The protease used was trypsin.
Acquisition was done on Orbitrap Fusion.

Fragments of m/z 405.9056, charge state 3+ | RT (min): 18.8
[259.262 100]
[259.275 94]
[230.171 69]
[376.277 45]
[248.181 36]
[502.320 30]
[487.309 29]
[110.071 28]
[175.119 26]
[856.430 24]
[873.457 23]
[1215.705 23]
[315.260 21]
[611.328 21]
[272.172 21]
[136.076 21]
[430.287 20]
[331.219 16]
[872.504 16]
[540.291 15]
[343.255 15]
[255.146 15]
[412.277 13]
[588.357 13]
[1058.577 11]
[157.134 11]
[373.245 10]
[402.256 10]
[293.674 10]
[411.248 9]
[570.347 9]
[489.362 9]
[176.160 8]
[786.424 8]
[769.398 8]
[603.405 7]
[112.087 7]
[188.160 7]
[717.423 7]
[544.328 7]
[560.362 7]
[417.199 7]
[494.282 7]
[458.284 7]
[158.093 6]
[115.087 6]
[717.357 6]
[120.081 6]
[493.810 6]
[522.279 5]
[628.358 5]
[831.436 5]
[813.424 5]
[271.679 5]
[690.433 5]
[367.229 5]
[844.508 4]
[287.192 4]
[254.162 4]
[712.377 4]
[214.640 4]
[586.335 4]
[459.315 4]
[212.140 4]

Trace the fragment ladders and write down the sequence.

Given a precursor m/z of 405.9056 and a charge of 3+, the neutral mass equals 1214.695 Da.

y ladder from the C-terminus, baseline water + proton = 19.018:
y1 175.119: +156.101 = R
y2 272.172: +97.053 = P
y 628.358: +356.186 = an unassigned stretch
y 786.424: +158.066 = possibly A + S, or G + T
y 873.457: +87.033 = S
From the end of the y ladder to the whole peptide (MH+): 342.25 = L/I with the terminal +229.16

For the b series, read from the N-terminus and start from a proton (1.007):
b1 343.255: +342.248 = L/I with the terminal +229.16
b2 430.287: +87.032 = S
b3 487.309: +57.022 = G
b4 588.357: +101.048 = T

Sequence with mass gaps: [+229.1629]-LSGT[356.186]PR. Each L may be isoleucine.

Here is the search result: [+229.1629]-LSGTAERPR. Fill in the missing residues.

- AER: calculated 356.181, observed 356.186
The peptide's calculated mass is 1214.693 Da.

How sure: firm
Fragment assignments: 230.171 = tag ion | 487.309 = b(3) | 175.119 = y(1) | 856.430 = y(8)-NH3 | 873.457 = y(8) | 1215.705 = p | 315.260 = a(1) | 611.328 = y(5)-NH3 | 272.172 = y(2) | 430.287 = b(2) | 540.291 = y(4)-NH3 | 343.255 = b(1) | 255.146 = y(2)-NH3 | 412.277 = b(2)-H2O | 588.357 = b(4) | 411.248 = y(3)-NH3 | 570.347 = b(4)-H2O | 786.424 = y(7) | 769.398 = y(7)-NH3 | 112.087 = Imm-R-NH3 | 560.362 = a(4) | 158.093 = y(1)-NH3 | 628.358 = y(5) | 254.162 = y(2)-H2O | 712.377 = y(6)-NH3 | 214.640 = y(3)^2+ | 459.315 = a(3)